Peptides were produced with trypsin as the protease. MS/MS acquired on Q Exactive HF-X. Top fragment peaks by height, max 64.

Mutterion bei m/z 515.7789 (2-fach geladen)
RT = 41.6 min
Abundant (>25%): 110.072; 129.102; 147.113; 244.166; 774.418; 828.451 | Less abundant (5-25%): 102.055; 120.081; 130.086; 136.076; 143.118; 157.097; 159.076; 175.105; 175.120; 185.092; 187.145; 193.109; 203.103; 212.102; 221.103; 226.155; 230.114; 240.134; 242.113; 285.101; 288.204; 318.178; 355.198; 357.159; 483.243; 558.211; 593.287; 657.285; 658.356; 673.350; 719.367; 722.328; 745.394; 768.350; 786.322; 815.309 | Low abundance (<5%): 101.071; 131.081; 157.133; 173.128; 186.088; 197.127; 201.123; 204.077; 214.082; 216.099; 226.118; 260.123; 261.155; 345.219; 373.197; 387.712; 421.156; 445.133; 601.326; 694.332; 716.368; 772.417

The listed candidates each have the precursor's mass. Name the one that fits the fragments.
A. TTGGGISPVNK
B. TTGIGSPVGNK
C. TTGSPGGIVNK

B, namely TTGIGSPVGNK. b and y ion matches: 5 for A, 8 for B and 5 for C.

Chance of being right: 0.99
Marked peaks:
* 147.113 = y1
* 261.155 = y2
* 318.178 = y3
* 601.326 = y6
* 658.356 = y7
* 828.451 = y9
* 203.103 = b2
* 260.123 = b3
* 129.102 = y1-18
* 130.086 = y1-17
* 185.092 = b2-18
* 242.113 = b3-18
* 355.198 = b4-18
* 175.105 = a2